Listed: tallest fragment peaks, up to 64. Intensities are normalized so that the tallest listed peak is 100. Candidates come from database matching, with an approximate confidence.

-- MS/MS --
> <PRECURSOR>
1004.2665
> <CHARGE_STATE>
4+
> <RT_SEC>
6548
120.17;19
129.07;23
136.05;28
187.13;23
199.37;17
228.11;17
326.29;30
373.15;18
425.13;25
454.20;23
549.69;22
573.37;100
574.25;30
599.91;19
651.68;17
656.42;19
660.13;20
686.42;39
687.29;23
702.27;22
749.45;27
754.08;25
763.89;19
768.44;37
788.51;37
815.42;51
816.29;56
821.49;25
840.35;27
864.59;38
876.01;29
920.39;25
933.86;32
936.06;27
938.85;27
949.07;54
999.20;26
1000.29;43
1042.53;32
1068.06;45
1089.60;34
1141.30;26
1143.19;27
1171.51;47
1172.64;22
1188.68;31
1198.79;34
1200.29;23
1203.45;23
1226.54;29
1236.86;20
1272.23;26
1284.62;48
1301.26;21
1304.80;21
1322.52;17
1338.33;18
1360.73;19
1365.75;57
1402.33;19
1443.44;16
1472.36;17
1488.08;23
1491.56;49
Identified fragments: 573.37: y5+, 686.42: y6+ +L, 815.42: y7+ +E, 1042.53: y9+ +NI, 1171.51: y10+ +E, 1284.62: y11+ +I, 228.11: b2+ +KV, 788.51: b8+, 1068.06: b19++, 1198.79: b22++ +FGG, 1272.23: b23++ +F, 129.07: y1-H2O+, 120.17: imm. F, 136.05: imm. Y, 574.25: y5+ isotope, 687.29: y6+ isotope, 1172.64: y10+ isotope
Peptide: KVFVGGLSPETTEEQIKQYFGGFGEIENIELPIDTK with an M+1 precursor (0.90)
PTMs: none | Formula: C183H282N42O59 | Intensity explained: 33% | Backbone bonds with an ion: 11 of 35

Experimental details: The biological material was derived from Xenopus laevis. Experimental condition: material: egg extract; extract: biotinylated H3.3 N-terminal tail peptide pull-down, streptavidin beads. The peptides come from proteins digested with trypsin. Precursors were fragmented using HCD; instrument: Orbitrap Fusion. The fragment scans are low resolution (about ±0.5 m/z).